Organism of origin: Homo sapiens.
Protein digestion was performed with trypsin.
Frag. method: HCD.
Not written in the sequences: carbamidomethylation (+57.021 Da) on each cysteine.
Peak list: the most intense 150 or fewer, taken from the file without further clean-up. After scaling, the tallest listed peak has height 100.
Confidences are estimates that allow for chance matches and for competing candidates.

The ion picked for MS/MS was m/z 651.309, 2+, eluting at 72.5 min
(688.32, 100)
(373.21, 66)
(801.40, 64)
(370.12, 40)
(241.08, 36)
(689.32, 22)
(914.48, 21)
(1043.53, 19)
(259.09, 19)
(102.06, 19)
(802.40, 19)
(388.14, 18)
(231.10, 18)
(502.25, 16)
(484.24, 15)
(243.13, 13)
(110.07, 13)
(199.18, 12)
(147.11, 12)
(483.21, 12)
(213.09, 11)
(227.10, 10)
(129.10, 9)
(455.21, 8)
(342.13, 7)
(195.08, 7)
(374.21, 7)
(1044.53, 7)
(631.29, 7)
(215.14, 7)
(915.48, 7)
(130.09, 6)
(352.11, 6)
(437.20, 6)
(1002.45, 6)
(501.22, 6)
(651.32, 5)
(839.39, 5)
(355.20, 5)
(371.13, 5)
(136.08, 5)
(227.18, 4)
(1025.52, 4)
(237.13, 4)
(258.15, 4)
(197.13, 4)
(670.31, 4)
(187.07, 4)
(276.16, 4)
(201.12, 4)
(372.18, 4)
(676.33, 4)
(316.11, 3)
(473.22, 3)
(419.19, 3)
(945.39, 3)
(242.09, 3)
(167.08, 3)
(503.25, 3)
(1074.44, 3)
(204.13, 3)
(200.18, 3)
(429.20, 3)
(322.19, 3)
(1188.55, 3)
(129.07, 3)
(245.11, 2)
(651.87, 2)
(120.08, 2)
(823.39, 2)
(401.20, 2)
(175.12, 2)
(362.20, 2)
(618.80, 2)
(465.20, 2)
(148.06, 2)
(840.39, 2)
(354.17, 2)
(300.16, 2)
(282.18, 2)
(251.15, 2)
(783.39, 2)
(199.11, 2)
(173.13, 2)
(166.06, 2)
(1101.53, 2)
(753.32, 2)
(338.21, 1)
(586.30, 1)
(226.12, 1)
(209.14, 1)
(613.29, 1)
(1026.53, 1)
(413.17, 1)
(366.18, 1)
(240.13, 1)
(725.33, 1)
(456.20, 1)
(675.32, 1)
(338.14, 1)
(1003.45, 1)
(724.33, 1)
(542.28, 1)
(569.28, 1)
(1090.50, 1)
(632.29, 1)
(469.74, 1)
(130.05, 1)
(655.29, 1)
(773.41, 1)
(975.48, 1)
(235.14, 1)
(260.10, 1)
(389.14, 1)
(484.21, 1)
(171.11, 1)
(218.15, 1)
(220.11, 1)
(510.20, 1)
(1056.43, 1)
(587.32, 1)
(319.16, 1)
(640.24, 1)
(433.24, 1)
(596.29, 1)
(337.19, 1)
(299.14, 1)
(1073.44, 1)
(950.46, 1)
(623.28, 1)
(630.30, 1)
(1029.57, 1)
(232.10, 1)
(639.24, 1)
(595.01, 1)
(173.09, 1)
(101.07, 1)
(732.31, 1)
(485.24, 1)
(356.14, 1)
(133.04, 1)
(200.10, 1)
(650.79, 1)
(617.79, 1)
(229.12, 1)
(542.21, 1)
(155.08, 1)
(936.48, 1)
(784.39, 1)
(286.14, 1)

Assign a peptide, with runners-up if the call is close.
EEQ[Deamidated]LLGEEPEK
Assignment confidence: 0.99

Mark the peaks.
[(102.06, "a1"), (129.10, "y1-H2O"), (130.09, "y1-NH3"), (147.11, "y1"), (171.11, "LG internal"), (187.07, "GE internal"), (199.11, "EP-CO internal"), (199.18, "LL-CO internal"), (200.18, "LL-CO internal 13C"), (215.14, "Q[Deamidated]L-CO internal"), (227.10, "EP internal"), (227.18, "LL internal"), (231.10, "a2"), (232.10, "a2 13C"), (241.08, "b2-H2O"), (242.09, "b2-H2O 13C"), (243.13, "Q[Deamidated]L internal"), (258.15, "y2-H2O"), (259.09, "b2"), (260.10, "b2 13C"), (276.16, "y2"), (300.16, "LGE internal"), (316.11, "GEE internal"), (338.14, "EEP-H2O internal"), (354.17, "EQ[Deamidated]L-H2O internal"), (355.20, "y3-H2O"), (356.14, "EEP internal"), (370.12, "b3-H2O"), (371.13, "b3-H2O 13C"), (372.18, "EQ[Deamidated]L internal"), (373.21, "y3"), (374.21, "y3 13C"), (388.14, "b3"), (389.14, "b3 13C"), (401.20, "y7^2+"), (413.17, "GEEP internal"), (429.20, "LGEE internal"), (473.22, "a4"), (483.21, "b4-H2O"), (484.21, "b4-H2O 13C"), (484.24, "y4-H2O"), (485.24, "y4-H2O 13C"), (501.22, "b4"), (502.25, "y4"), (503.25, "y4 13C"), (596.29, "b5-H2O"), (613.29, "y5-H2O"), (631.29, "y5"), (632.29, "y5 13C"), (670.31, "y6-H2O"), (688.32, "y6"), (689.32, "y6 13C"), (783.39, "y7-H2O"), (784.39, "y7-H2O 13C"), (801.40, "y7"), (802.40, "y7 13C"), (914.48, "y8"), (915.48, "y8 13C"), (1025.52, "y9-H2O"), (1026.53, "y9-H2O 13C"), (1043.53, "y9"), (1044.53, "y9 13C")]

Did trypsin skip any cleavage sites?
Zero.

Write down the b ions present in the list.
b2, b3 and b4.

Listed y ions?
y1, y2, y3, y4, y5, y6, y7, y8 and y9.